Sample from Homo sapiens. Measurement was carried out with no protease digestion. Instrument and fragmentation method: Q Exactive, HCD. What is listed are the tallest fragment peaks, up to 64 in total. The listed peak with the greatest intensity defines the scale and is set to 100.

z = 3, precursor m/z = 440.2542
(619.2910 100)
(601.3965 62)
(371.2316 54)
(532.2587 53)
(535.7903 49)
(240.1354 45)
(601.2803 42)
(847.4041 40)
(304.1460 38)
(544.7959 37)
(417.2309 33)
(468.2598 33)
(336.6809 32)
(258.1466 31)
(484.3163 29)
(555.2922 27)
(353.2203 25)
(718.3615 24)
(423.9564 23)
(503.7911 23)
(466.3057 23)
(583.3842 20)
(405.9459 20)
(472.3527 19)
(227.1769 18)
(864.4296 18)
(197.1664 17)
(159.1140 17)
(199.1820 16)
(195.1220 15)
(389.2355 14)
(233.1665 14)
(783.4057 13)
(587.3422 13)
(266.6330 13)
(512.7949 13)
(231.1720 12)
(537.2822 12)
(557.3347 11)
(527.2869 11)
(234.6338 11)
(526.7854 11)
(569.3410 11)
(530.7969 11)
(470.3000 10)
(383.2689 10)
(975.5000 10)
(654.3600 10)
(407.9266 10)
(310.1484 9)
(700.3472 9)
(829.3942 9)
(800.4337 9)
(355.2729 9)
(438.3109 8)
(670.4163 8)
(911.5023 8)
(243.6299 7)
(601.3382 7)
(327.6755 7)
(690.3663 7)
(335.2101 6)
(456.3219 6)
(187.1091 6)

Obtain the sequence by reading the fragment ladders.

A neutral mass of 1317.741 Da follows from the precursor at m/z 440.2542 with charge 3+.

y ladder (C-terminus first), start = water + proton (19.018):
y2 231.1720: +212.1542 = maybe L/I + V; order not shown
y4 472.3527: +241.1807 = maybe K + L/I; order not shown
y5 601.3965: +129.0438 = E
From the end of the y ladder to the whole peptide (MH+): 717.35 = an unread stretch

b series, read from the N-terminus, starting from a proton (1.007):
b2 304.1460: +303.1387 = maybe M(+15.99) + R; order not shown
b3 417.2309: +113.0849 = L/I
b4 532.2587: +115.0278 = D
b5 619.2910: +87.0323 = S
b6 718.3615: +99.0705 = V
b7 847.4041: +129.0426 = E
b8 975.5000: +128.0959 = K
Final b -> MH+ less water: 325.24 = an unread stretch

Between the cleavages of b 975.5000 and y 231.1720, by the precursor mass: 113.08 = L/I

Putting the steps together: <gap 303.1387>LDSVEKL<gap 212.1542>. This is not a full sequence. Mass does not tell L from I, so L stands for either.

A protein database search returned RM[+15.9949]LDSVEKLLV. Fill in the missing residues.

303.1387 = RM[+15.9949] (calculated 303.137)
212.1542 = LV (calculated 212.152)
Total: 1317.733 Da calculated, 1317.741 Da from the precursor.

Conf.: 99%
Identified fragments: int SV-CO 159.1140 | int SV 187.1091 | int LL-CO 199.1820 | int LL 227.1769 | y2 231.1720 | int EK-H2O 240.1354 | int EK 258.1466 | b4++ 266.6330 | b2 304.1460 | b5++ 310.1484 | int EKL-H2O 353.2203 | int KLL 355.2729 | int EKL 371.2316 | a3 389.2355 | b3 417.2309 | b4-CH4SO 468.2598 | int VEKL 470.3000 | y4 472.3527 | int EKLL 484.3163 | b4 532.2587 | b9-H2O++ 535.7903 | b9++ 544.7959 | b5-CH4SO 555.2922 | y5-H2O 583.3842 | b5-H2O 601.2803 | b10++ 601.3382 | y5 601.3965 | b5 619.2910 | b6-CH4SO 654.3600 | a6 690.3663 | b6-H2O 700.3472 | b6 718.3615 | b7-CH4SO 783.4057 | b7-H2O 829.3942 | b7 847.4041 | b8-CH4SO 911.5023 | b8 975.5000